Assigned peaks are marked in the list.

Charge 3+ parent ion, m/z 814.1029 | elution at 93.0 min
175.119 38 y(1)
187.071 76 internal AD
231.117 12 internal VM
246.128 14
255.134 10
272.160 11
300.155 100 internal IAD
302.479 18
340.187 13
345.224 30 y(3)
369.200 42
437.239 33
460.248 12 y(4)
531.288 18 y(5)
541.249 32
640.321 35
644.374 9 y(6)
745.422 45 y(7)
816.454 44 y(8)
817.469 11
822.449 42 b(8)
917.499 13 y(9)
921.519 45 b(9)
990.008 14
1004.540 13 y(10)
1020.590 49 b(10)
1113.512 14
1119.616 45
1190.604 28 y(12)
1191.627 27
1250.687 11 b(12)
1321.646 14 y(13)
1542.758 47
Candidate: RPAAPLTDVVVMADSTATIADVAR
Est. probability: 99%
PTMs: none
Theoretical neutral mass: 2439.2792 Da
Explained intensity: 62%
Backbone bonds with an ion: 14 of 23
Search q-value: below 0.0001
Neutral mass: 2439.287 Da

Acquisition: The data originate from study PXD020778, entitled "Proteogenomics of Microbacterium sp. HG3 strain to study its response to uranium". The biological source of the sample is Microbacterium sp. The sample: strain: HG3. Protein digestion was performed with trypsin. What were the spectra measured on? Q Exactive HF.